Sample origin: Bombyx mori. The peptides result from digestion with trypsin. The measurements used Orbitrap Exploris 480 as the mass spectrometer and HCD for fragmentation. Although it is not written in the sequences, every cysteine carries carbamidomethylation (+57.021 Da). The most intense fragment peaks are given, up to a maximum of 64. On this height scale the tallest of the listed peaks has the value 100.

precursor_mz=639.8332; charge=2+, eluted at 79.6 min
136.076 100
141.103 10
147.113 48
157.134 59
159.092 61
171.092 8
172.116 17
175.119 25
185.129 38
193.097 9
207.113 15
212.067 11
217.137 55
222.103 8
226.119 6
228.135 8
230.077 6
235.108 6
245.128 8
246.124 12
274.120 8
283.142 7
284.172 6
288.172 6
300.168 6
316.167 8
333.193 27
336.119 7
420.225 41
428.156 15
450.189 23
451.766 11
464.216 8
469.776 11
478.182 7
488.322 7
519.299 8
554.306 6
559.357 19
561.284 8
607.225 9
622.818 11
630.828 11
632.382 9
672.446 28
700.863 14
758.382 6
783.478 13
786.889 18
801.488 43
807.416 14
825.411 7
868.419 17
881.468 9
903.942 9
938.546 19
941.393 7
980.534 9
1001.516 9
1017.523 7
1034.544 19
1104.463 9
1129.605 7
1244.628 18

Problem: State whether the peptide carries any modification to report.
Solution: No, none.

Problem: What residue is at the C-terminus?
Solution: It is lysine (K).

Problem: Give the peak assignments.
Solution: 136.076 (imm(Y)), 217.137 (a(2)), 147.113 (y(1)), 1034.544 (y(9)), 807.416 (y(6)), 630.828 (p-H2O++), 881.468 (b(8)), 228.135 (internal IGG), 561.284 (y(4)), 1017.523 (y(9)-NH3), 284.172 (y(2))

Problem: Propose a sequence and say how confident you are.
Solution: MIGGLFVYNHK (very likely, 90%)

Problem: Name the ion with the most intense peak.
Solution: At m/z 136.076 the ion is imm(Y), which denotes the immonium ion of tyrosine.

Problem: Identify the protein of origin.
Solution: MHD domain-containing protein (A0A8R2LWQ7), residues 1 to 11.